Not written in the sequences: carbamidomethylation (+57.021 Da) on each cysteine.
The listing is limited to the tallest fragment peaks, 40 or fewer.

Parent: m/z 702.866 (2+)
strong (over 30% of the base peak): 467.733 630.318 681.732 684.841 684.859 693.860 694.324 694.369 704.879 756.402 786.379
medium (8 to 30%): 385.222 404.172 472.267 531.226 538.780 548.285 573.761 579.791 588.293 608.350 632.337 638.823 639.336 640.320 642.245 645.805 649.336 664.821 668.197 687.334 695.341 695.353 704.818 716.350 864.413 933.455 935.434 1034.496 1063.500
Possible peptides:
1. KTIEFHTYHTK	confident
Modified residues: none; Formula: C65H97N17O18; Theoretical neutral mass: 1403.7197 Da; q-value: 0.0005; Observed mass: 1403.717 Da; Order not shown by the fragments: I3-E4, H9-K11
Ion assignments:
385.222 y3
548.285 y4
649.336 y5
786.379 y6
933.455 y7
588.293 y9 2+
638.823 y10 2+
472.267 b4
756.402 b6
579.791 y9-NH3 2+
630.318 y10-NH3 2+
693.860 prec-H2O 2+
694.369 prec-H2O 2+ isotope

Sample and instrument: The sample derives from Adineta vaga. Sample conditions: material: whole animal soluble protein extract. Proteolysis: trypsin. Instrument: timsTOF Pro.